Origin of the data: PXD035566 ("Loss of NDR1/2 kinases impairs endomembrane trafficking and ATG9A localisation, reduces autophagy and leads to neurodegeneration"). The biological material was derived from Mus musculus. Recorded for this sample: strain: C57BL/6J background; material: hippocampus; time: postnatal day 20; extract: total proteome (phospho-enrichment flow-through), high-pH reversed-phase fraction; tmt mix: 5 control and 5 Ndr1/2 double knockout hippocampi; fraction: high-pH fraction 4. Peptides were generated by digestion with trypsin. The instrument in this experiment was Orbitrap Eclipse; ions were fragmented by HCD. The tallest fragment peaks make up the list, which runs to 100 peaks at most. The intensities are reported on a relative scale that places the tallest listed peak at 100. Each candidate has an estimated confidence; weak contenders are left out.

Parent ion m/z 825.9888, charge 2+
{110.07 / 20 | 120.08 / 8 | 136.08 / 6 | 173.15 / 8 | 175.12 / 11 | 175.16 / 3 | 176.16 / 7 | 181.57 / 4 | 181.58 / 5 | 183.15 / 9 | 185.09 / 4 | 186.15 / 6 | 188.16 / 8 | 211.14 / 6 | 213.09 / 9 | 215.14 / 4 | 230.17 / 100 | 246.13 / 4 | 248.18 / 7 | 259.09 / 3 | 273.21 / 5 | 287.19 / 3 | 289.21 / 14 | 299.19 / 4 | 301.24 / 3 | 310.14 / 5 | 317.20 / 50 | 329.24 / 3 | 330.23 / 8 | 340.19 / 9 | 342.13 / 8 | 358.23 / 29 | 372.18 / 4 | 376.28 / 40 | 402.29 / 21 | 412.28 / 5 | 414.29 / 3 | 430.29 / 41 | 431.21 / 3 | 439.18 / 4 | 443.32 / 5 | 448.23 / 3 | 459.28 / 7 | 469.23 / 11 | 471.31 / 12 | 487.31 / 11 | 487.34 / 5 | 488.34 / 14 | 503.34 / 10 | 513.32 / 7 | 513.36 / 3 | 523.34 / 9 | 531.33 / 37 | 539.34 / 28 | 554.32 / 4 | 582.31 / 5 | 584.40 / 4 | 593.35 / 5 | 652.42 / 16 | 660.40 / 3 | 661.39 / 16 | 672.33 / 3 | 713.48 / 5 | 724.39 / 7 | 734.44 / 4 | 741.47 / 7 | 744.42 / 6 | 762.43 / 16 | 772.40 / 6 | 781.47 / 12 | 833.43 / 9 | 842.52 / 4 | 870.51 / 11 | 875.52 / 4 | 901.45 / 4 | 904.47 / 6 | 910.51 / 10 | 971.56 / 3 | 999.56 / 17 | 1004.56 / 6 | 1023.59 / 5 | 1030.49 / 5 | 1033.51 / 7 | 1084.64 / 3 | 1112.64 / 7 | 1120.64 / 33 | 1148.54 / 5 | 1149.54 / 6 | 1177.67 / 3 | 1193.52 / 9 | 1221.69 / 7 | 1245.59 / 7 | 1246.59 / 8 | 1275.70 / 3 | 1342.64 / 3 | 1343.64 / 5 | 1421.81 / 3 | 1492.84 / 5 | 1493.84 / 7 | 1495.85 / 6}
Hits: {"(+229.16)-SITPLEELYK(+229.16)": "99%"}
Mods: a TMT 6/10/11-plex tag on the N-terminus and a TMT 6/10/11-plex tag on K10 | Precursor error: -0.9 ppm | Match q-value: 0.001 | Protein: Rab GDP dissociation inhibitor alpha (Gdi1, P50396) | Residues the ladder does not order: none
Marked peaks: [(230.17, "cleaved tag"), (317.20, "b1"), (430.29, "b2"), (376.28, "y1"), (531.33, "b3"), (1120.64, "y7"), (539.34, "y2"), (402.29, "a2"), (999.56, "b7"), (652.42, "y3"), (289.21, "a1"), (781.47, "y4"), (469.23, "int(PLEE)"), (870.51, "b6"), (910.51, "y5"), (503.34, "a3"), (340.19, "int(PLE)"), (1112.64, "b8"), (513.32, "b3-H2O"), (1221.69, "y8"), (741.47, "b5"), (136.08, "immonium Y"), (1023.59, "y6"), (412.28, "b2-H2O"), (713.48, "a5"), (582.31, "int(PLEEL)"), (372.18, "int(LEE)"), (842.52, "a6"), (1275.70, "b9"), (971.56, "a7"), (1084.64, "a8")]